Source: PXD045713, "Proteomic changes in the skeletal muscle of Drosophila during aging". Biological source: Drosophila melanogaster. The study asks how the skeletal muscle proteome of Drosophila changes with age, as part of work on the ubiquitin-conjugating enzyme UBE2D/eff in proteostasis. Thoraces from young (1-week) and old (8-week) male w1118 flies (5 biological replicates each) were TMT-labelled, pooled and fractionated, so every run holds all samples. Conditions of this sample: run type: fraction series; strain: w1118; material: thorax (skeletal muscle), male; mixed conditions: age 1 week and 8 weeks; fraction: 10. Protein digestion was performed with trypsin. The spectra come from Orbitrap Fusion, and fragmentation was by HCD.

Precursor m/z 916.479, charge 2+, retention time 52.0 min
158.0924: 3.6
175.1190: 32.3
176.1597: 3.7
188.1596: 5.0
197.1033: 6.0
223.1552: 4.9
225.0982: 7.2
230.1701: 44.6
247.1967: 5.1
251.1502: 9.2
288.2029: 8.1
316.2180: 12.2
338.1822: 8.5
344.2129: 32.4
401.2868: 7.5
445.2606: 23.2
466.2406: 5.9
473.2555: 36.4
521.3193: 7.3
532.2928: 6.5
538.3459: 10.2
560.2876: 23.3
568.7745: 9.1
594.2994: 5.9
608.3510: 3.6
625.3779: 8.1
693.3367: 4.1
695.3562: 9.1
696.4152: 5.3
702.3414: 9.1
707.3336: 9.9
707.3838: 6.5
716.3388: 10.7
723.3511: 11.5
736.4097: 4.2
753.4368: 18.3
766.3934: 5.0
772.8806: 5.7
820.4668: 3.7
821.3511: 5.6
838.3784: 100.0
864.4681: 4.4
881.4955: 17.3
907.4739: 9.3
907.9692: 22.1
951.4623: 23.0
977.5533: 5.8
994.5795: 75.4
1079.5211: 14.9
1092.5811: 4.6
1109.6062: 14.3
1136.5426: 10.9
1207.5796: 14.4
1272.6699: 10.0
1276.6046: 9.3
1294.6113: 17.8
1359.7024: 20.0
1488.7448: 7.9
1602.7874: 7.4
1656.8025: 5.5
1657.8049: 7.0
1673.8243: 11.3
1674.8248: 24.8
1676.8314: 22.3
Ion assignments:
175.1190 y1 +R
288.2029 y2 +L
401.2868 y3 +L
538.3459 y4 +H
625.3779 y5 +S
696.4152 y6 +A
753.4368 y7 +G
881.4955 y8 +Q
994.5795 y9 +I
1109.6062 y10 +D
1272.6699 y11 +Y
1359.7024 y12 +S
1488.7448 y13 +E
344.2129 b1 +(tmt)-N
473.2555 b2 +E
560.2876 b3 +S
723.3511 b4 +Y
838.3784 b5 +D
951.4623 b6 +I
1079.5211 b7 +Q
1136.5426 b8 +G
1207.5796 b9 +A
1294.6113 b10 +S
716.3388 b11++ +H
772.8806 b12++ +L
158.0924 y1-NH3
521.3193 y4-NH3
608.3510 y5-NH3
736.4097 y7-NH3
864.4681 y8-NH3
977.5533 y9-NH3
1092.5811 y10-NH3
821.3511 b5-NH3
1276.6046 b10-H2O
707.3336 b11-H2O++
316.2180 a1
445.2606 a2
532.2928 a3
695.3562 a4
907.4739 prec-H2O++
907.9692 prec-NH3++
197.1033 internal SH-CO
223.1552 internal HL-CO
225.0982 internal SH
251.1502 internal HL
338.1822 internal SHL
230.1701 tag ion
Candidate peptides: {"(tmt)-NESYDIQGASHLLR": 0.99}
PTMs: a TMT 6/10/11-plex tag on the N-terminus
Calculated monoisotopic mass: 1830.9427 Da
Share of listed intensity explained: 84%
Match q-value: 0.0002
Protein match: AT02348p (UQCR-C2, Q9VV75)
Organism: Drosophila melanogaster
Precursor neutral mass: 1830.943 Da